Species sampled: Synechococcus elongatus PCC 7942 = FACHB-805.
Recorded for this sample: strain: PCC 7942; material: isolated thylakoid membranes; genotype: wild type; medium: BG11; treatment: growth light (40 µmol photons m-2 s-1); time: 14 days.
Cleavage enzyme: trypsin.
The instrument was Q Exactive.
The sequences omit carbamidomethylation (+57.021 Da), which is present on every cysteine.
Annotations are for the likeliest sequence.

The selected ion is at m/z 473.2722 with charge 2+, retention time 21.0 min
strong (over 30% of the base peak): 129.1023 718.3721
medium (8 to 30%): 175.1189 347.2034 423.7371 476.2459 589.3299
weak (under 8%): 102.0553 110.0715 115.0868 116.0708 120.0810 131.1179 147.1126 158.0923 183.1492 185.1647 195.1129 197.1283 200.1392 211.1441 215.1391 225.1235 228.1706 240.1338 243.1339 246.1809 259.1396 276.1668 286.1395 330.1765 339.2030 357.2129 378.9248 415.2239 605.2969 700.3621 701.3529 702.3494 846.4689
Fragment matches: E immonium at 102.0553 | y1-17 at 158.0923 | y1 at 175.1189 | b2-17 at 211.1441 | internal EL-28 at 215.1391 | internal EL-18 at 225.1235 | b2 at 228.1706 | internal EL at 243.1339 | y2-17 at 259.1396 | y2 at 276.1668 | y3-17 at 330.1765 | b3-18 at 339.2030 | y3 at 347.2034 | b3 at 357.2129 | y7-17^2 at 415.2239 | y7^2 at 423.7371 | y4 at 476.2459 | y5 at 589.3299 | y6-18 at 700.3621 | y6-17 at 701.3529 | y6 at 718.3721 | y7 at 846.4689
Sequence: VKELEATR
How sure: 0.99
Competing matches: none
PTMs: none; Chemical formula: C40H72N12O14; Bond coverage: 7 of 7; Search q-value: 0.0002; Observed mass: 944.530 Da